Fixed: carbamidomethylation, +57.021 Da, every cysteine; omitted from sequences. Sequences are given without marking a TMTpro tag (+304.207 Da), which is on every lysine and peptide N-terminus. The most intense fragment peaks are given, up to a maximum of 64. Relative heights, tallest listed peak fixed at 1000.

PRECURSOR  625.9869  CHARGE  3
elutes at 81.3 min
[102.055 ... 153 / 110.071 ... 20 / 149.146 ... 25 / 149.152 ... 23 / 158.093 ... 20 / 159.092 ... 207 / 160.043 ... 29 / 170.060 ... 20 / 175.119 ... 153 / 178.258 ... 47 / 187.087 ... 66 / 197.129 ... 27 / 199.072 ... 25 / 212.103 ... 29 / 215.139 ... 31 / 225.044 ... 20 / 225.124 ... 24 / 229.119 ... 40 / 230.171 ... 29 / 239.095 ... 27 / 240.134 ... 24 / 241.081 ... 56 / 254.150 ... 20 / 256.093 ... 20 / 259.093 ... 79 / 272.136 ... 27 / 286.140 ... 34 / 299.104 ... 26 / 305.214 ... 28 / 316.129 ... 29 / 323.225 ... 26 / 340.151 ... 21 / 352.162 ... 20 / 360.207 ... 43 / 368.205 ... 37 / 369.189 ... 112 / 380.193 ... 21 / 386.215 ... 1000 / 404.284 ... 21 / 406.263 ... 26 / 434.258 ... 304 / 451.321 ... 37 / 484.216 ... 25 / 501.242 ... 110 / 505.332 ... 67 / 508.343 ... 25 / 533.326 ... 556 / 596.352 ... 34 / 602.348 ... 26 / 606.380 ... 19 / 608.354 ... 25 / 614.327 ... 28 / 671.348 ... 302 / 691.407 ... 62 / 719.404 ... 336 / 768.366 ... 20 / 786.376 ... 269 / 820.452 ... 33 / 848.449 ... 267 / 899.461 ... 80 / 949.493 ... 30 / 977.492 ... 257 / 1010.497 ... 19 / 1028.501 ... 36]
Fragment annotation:
- y1 +R, 175.119
- y3 +PN, 386.215
- y4 +D, 501.242
- y5 +L, 614.327
- y6 +G, 671.348
- y7 +D, 786.376
- y8 +L, 899.461
- y9 +E, 1028.501
- b1 +E, 434.258
- b2 +V, 533.326
- b3 +W, 719.404
- b4 +E, 848.449
- b5 +E, 977.492
- y1-17, 158.093
- y2-17, 272.136
- y3-18, 368.205
- y3-17, 369.189
- y4-17, 484.216
- y7-18, 768.366
- y9-18, 1010.497
- a1, 406.263
- a2, 505.332
- a3, 691.407
- a4, 820.452
- a5, 949.493
- internal PN, 212.103
- internal LD, 229.119
- internal EE-18, 241.081
- internal EE, 259.093
- internal LDG, 286.140
- internal WE, 316.129
- imm. E, 102.055
- imm. W, 159.092
- intact tag, 305.214
Top hit: EVWEELDGLDPNR
Certainty: 99%
Elemental formula: C76[13C]7H127N19[15N]2O28
Theoretical neutral mass: 1874.9335 Da
Share of listed intensity explained: 86%
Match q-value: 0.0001
Protein match: Nucleobindin-1 (Nucb1, Q02819)
Species: Mus musculus
Observed mass: 1874.939 Da
Residues whose order the peaks leave open: P11-N12

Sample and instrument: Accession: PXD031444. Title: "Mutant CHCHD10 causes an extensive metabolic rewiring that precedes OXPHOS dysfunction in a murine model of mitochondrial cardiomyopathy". This sample is of Mus musculus origin. Proteolysis: trypsin. Fragmentation by HCD; spectra measured on Orbitrap Fusion Lumos.